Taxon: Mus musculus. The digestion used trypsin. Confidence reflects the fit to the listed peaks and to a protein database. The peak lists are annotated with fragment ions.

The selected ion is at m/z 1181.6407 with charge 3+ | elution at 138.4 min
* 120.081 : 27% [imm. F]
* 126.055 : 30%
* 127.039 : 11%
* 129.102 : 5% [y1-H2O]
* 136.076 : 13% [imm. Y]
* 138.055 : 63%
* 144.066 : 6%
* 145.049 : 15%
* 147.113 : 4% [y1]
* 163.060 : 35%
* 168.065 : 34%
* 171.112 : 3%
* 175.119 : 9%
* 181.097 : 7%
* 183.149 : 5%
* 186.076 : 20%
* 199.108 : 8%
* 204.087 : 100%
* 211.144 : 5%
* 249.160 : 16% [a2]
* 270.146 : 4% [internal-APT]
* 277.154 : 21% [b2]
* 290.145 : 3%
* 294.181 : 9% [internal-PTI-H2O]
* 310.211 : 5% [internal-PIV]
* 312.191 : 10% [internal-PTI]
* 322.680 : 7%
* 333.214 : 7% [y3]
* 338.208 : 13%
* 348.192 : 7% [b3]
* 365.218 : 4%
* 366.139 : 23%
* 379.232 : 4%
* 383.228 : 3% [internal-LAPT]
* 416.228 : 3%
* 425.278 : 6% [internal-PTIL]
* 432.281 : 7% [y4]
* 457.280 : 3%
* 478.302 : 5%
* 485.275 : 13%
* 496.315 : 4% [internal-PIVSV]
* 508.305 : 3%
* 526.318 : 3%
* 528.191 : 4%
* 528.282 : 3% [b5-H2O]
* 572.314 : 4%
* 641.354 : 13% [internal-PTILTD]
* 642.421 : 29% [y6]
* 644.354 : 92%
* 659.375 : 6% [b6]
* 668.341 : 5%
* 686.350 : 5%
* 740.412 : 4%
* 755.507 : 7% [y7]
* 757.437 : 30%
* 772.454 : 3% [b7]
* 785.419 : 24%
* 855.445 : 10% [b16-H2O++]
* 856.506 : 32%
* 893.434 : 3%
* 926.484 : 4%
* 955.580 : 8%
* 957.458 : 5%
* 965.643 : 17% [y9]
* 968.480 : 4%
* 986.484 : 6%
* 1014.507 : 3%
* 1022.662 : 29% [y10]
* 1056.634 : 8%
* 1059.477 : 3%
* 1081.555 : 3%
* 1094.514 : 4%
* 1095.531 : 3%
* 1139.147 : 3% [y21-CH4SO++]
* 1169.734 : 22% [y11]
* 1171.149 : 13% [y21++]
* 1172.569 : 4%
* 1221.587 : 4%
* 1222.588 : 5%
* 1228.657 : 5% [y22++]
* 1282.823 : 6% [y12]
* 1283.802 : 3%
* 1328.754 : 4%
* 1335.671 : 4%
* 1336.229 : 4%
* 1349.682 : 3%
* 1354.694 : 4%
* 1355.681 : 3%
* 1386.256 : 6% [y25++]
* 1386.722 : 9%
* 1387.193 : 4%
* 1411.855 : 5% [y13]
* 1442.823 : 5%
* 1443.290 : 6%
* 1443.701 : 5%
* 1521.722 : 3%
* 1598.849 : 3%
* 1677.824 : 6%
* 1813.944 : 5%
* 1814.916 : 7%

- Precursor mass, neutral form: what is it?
  3541.900 Da, obtained as 3 × (m/z − 1.00728).

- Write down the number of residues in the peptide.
  The peptide has 32 residues.

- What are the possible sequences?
  - YLAPTILTDVDPNSKVM(+15.99)QEEIFGPILPIVSVK: firm

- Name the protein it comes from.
  Aldehyde dehydrogenase family 3 member A2 (Aldh3a2, P47740), residues 312 to 343; it is shared, with other genes numbering 2.

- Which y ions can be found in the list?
  y1, y3, y4, y6, y7, y9, y10, y11, y12, y13, y21, y22 and y25.

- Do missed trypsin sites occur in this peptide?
  1 altogether: after K15.

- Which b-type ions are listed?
  b2, b3, b6 and b7.